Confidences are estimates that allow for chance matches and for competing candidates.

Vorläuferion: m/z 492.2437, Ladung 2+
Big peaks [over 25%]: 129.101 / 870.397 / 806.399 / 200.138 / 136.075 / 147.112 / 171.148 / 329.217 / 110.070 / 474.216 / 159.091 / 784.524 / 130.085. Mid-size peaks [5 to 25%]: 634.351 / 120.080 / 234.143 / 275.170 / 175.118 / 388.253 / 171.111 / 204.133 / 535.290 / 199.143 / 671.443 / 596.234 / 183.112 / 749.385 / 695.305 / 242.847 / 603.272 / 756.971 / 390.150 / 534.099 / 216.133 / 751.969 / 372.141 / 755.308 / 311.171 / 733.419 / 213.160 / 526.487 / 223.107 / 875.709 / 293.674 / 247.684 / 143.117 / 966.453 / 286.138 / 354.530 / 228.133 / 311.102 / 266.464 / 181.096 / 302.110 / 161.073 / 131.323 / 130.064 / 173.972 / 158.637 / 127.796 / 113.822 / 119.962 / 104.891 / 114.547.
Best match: IGDYM[Oxidation]LAGK [99%]
Mods: oxidation on M5
Formula: C43H70N10O14S
Theoretical neutral mass: 982.4794 Da
Mass error: -6.6 ppm
Share of listed intensity explained: 42%
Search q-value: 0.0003
Protein: Translation initiation factor IF-2 (infB, A5FJF9)
Residues: 659-667
Protein's organism: Flavobacterium johnsoniae
Measured neutral mass: 982.473 Da
Residues whose order the peaks leave open: none
Identified fragments:
147.112,y1
204.133,y2
275.170,y3
388.253,y4
535.290,y5
870.397,y8
171.111,b2
286.138,b3
596.234,b5
129.101,y1-H2O
130.085,y1-NH3
634.351,y6-CH4SO
806.399,y8-CH4SO
143.117,a2
136.075,immonium Y

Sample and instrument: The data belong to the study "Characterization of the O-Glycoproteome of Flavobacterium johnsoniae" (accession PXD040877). The biological material was derived from Flavobacterium johnsoniae UW101. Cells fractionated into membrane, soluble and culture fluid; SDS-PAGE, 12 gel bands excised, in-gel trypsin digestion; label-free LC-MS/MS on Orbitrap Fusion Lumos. Experimental condition: strain: UW101; material: soluble fraction; extract: SDS-PAGE gel bands, trypsin digest. The peptides result from digestion with trypsin. Measured on Orbitrap Fusion Lumos.